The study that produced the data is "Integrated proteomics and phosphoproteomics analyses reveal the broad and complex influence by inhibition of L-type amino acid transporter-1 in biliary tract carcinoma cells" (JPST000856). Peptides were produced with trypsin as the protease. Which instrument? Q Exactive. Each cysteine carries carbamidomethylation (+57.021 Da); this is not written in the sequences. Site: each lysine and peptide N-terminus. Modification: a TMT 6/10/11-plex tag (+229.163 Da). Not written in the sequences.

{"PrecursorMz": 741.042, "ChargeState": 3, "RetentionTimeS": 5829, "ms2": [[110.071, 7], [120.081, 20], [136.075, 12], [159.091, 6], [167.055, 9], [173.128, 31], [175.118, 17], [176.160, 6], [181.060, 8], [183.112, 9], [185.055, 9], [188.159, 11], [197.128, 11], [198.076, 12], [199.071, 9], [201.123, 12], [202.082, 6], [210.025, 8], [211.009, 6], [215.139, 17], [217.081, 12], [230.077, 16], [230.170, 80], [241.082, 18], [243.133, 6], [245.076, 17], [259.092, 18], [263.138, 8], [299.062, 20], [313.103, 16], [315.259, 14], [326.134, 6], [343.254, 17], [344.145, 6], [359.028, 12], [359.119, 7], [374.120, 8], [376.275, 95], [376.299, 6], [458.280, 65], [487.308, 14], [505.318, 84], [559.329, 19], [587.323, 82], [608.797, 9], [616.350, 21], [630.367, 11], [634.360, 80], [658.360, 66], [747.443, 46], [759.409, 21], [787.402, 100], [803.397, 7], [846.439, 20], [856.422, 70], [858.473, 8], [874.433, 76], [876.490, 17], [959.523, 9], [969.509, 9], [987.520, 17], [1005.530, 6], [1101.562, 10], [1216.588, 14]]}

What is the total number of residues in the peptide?
Residue count: 15.

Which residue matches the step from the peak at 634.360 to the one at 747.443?
The step is 113.083; leucine or isoleucine (L/I) has residue mass 113.084 and matches it.

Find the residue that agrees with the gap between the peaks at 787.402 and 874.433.
They sit 87.031 apart, and that matches serine (S) (residue mass 87.032).

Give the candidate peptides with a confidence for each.
IDEAESLNDEELEEK
Reliability: high
Next best: none close

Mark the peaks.
y1 376.28
y2 505.32
y3 634.36
y4 747.44
y5 876.49
y6 1005.53
b1 343.25
b2 458.28
b3 587.32
b4 658.36
b5 787.40
b6 874.43
b7 987.52
b8 1101.56
b9 1216.59
y2-H2O 487.31
y3-H2O 616.35
y5-H2O 858.47
y8-H2O(2+) 608.80
b6-H2O 856.42
b7-H2O 969.51
a1 315.26
a3 559.33
a4 630.37
a5 759.41
a6 846.44
a7 959.52
internal SL-CO 173.13
internal SL-H2O 183.11
internal ES-H2O 199.07
internal SL 201.12
internal ND-CO 202.08
internal EL-CO 215.14
internal ES 217.08
internal ND 230.08
internal EE-H2O 241.08
internal EL 243.13
internal DE 245.08
internal EE 259.09
internal NDE 359.12
internal DEE 374.12
cleaved tag 230.17

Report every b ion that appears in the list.
b1, b2, b3, b4, b5, b6, b7, b8 and b9.

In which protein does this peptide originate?
SWI/SNF-related matrix-associated actin-dependent regulator of chromatin subfamily A member 5 (SMARCA5, O60264), residues 820 to 834.

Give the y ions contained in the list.
y1, y2, y3, y4, y5 and y6.

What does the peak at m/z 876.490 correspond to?
Assignment for m/z 876.490: y5, i.e. the last 5 residues (ELEEK), charge 1+.